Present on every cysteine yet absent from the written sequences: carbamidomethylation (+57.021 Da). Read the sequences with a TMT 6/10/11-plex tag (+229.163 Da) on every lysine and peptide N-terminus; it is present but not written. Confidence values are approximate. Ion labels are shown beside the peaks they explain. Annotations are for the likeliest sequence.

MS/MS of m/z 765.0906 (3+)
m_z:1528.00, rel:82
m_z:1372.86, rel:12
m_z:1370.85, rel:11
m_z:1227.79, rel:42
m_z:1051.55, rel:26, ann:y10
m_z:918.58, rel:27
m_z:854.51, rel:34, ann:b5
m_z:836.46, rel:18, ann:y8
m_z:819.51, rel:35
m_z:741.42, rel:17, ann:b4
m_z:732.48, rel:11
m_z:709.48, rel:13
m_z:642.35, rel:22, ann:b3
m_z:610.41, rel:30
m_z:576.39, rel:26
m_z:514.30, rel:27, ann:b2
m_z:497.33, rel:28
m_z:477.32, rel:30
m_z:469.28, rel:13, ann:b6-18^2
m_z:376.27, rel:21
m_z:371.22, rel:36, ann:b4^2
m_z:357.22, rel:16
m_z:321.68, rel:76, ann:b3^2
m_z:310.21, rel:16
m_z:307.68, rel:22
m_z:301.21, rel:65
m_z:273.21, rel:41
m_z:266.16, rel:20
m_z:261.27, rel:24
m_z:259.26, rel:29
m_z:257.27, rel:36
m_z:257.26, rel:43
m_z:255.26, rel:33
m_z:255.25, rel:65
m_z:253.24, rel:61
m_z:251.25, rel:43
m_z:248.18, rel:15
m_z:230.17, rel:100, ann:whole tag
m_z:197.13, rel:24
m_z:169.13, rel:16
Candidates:
#1 FHQVLTTSVSQGSAAYVLR (90%)
Molecular formula: C100[13C]4H166N27[15N]O30
Theoretical neutral mass: 2292.2429 Da
Intensity explained: 28%
Bond coverage: 6 of 18
Precursor neutral mass: 2292.250 Da
Stretches of unproven order: F1-H2, T6-V9, S10-Q11, G12-R19
Likely co-fragmented peptide: APVIVSGVVTK (2+), giving y1 376.27, y2 477.32, b3 497.33, y3 576.39, b4 610.41, b5 709.48, y5 732.48, y6 819.51, y7 918.58, y10 1227.79

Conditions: The sample analysed here came from Cyprinodon variegatus. Experimental condition: run type: fraction series; material: liver; sex: male; TMT mix: 5 ethinyl estradiol 100 ng/L pools and 5 solvent control (DMSO) pools; time: 7 days exposure. Enzymatic digestion was performed using trypsin. Instrument: LTQ Orbitrap Elite.